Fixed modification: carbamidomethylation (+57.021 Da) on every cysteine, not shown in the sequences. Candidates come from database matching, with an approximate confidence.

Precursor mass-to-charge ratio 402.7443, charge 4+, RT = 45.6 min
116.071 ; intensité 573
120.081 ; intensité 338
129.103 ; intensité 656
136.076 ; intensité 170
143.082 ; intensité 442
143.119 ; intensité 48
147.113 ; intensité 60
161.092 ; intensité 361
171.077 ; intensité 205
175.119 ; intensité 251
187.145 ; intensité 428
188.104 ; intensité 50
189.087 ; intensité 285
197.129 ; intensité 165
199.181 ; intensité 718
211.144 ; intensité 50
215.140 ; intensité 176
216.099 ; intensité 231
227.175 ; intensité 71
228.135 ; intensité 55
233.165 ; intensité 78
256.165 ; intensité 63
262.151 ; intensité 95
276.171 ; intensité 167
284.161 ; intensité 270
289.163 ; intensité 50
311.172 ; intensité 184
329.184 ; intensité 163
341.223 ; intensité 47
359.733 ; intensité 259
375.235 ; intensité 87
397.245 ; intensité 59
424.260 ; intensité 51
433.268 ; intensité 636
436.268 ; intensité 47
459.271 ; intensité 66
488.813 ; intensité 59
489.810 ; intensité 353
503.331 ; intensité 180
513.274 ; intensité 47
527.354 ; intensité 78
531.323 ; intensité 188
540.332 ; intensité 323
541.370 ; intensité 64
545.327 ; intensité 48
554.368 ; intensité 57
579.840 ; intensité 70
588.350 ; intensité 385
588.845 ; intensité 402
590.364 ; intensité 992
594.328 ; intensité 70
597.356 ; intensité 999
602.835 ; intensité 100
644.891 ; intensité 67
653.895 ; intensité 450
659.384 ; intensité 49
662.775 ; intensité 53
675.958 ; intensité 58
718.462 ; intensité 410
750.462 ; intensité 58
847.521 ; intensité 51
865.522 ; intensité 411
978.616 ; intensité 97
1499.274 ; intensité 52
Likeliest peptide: STLINTLFKSKISR
Certainty: near certain
Modifications: none
Chemical formula: C72H126N20O21
Taxon: Homo sapiens
Stretches of unproven order: S1-T2
Explained peaks: immonium F 120.081; a2 161.092; b2-H2O 171.077; y1 175.119; TL-CO internal 187.145; NT-CO internal 188.104; b2 189.087; TL-H2O internal 197.129; LI-CO internal 199.181; TL internal 215.140; NT internal 216.099; LI internal 227.175; IN internal 228.135; y2 262.151; FK internal 276.171; b3-H2O 284.161; INT-H2O internal 311.172; INT internal 329.184; y6^2 359.733; y3 375.235; b4-H2O 397.245; y7-H2O^2 424.260; y7^2 433.268; y11^3 436.268; y8^2 489.810; y4 503.331; y9-H2O^2 531.323; y9^2 540.332; y10-H2O^2 588.350; y10-NH3^2 588.845; y5 590.364; y10^2 597.356; y11-H2O^2 644.891; y11^2 653.895; y6 718.462; y7-H2O 847.521; y7 865.522; y8 978.616

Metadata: Sample source (organism): Homo sapiens. Enzyme: trypsin. Fragmentation type: HCD.